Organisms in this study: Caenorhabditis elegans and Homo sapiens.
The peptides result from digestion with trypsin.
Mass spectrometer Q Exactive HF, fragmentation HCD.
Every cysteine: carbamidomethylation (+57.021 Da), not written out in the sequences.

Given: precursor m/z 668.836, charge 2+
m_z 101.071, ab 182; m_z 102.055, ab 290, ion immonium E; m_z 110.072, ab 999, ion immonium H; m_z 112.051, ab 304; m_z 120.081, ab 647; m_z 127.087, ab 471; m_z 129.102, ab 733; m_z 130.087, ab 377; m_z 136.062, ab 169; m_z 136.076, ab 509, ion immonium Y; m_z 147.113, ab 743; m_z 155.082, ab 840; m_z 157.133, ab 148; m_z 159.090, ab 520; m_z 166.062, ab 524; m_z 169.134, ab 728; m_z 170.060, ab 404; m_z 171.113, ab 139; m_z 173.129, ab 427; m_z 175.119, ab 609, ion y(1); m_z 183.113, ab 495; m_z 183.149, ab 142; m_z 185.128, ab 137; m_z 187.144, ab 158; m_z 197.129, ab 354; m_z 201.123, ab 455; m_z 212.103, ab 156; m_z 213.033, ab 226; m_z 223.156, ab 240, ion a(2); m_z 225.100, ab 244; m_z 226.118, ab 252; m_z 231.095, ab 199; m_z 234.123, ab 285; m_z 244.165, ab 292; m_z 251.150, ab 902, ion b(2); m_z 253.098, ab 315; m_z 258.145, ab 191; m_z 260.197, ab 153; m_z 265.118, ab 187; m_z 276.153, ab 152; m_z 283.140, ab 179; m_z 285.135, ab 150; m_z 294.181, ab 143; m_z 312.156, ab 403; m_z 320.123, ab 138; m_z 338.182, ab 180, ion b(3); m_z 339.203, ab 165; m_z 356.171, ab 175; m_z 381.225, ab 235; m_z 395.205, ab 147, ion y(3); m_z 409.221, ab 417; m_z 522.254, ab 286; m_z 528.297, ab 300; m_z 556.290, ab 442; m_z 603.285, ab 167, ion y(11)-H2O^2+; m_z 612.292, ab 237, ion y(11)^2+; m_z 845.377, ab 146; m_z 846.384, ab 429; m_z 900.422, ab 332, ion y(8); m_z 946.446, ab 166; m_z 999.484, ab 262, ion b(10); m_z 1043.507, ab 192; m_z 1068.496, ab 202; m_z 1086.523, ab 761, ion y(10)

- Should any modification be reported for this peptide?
  No.

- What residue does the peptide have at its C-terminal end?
  It is arginine (R).

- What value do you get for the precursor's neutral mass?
  The calculation (m/z − 1.00728) × 2 returns 1335.657 Da.

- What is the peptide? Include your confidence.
  IHSVGVYGEGYR (99%)

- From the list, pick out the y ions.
  y1, y3, y8, y10 and y11.

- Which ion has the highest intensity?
  The ion observed at m/z 110.072 is immonium H. It represents the immonium ion of histidine.

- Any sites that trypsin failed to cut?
  No.

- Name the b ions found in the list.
  b2, b3 and b10.